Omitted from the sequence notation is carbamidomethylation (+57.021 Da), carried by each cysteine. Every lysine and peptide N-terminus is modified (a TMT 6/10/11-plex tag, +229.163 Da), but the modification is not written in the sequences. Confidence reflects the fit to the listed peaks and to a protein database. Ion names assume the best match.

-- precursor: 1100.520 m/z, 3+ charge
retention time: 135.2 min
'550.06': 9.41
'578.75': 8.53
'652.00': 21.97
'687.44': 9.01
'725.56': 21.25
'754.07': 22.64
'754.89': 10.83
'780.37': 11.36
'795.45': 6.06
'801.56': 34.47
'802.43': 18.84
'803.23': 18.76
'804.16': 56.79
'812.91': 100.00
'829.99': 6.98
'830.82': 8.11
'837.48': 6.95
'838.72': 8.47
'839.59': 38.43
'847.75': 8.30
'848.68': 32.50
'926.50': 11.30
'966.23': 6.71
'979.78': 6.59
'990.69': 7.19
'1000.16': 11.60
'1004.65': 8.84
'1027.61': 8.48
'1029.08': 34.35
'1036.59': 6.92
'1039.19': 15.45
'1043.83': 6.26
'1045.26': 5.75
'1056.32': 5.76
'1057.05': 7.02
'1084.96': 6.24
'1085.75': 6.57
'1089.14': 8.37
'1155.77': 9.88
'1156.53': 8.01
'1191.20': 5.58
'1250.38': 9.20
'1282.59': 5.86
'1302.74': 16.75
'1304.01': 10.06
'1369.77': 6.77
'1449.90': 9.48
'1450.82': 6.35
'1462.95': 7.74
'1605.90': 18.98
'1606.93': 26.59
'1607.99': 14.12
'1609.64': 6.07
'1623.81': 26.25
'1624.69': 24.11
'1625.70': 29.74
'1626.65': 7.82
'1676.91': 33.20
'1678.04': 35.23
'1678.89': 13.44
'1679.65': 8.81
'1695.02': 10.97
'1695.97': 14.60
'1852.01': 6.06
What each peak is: {"y7": 780.37, "y8": 837.48, "y16": 1623.81, "y17++": 847.75, "y25++": 1250.38, "b4": 687.44, "b5": 801.56, "b7": 1027.61, "b8++": 550.06, "b9": 1155.77, "b10": 1302.74, "b10++": 652.00, "b11": 1449.90, "b11++": 725.56, "b12++": 754.07, "b13": 1605.90, "b14": 1676.91, "y20-H2O++": 990.69, "b5 M+1": 802.43, "b11 M+1": 1450.82, "y16 M+1": 1624.69, "b14 M+1": 1678.04}
Potential peptides:
* LCALNPEAGFFGVAPGTSNESNGNAM(+15.99)AAMR (tentative)
* LCALNPEAGFFGVAPGTSNESNGNAMAAM(+15.99)R (tentative)
The site of the modification is ambiguous.
Neutral mass: 3298.538 Da

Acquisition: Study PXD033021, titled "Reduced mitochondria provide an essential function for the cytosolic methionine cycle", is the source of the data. The biological material was derived from Paratrimastix pyriformis. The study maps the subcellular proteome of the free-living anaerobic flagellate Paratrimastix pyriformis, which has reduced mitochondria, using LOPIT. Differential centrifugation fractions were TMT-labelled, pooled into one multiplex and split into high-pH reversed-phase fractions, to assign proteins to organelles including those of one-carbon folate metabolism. The proteins had been digested by trypsin. Setup: Orbitrap Fusion, CID. The fragment scans are low resolution (about ±0.5 m/z).